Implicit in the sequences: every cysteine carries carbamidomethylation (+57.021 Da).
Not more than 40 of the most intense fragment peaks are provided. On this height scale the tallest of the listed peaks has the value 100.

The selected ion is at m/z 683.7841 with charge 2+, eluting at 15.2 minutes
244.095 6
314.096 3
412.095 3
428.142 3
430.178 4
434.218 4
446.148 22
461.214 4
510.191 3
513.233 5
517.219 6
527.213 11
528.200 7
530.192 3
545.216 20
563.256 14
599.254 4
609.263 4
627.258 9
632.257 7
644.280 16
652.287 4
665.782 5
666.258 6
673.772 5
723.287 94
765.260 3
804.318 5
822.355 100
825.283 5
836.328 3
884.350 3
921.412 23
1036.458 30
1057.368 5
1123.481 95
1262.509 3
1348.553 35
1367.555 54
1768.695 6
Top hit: NESDVVCEQMR
Probability correct: 99%
Chemical formula: C52H87N17O22S2
Theoretical neutral mass: 1365.5653 Da
Error: -8.5 ppm
Share of listed intensity explained: 73%
Backbone bonds with an ion: 7 of 10
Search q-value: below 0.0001
Protein match: Fatty acid synthase subunit alpha (PDIGIT_LOCUS13350, A0A9W4UQV6)
Position in protein: 1529-1539
Protein's organism: Periconia digitata
Precursor neutral mass: 1365.554 Da
Fragment annotation: 244.095 is b2, 314.096 is b3-NH3, 428.142 is b4-H2O, 434.218 is y3, 446.148 is b4, 461.214 is y7^2, 517.219 is a5, 527.213 is b5-H2O, 545.216 is b5, 563.256 is y4, 627.258 is b6-NH3, 644.280 is b6, 723.287 is y5, 804.318 is b7, 822.355 is y6, 921.412 is y7, 1036.458 is y8, 1123.481 is y9

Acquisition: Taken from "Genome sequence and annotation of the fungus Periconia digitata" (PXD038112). The material is from Periconia digitata. Sample details: strain: Y3 (CNCM I-4278); material: mycelium. Digest: trypsin. The experiment used timsTOF Pro as its mass spectrometer.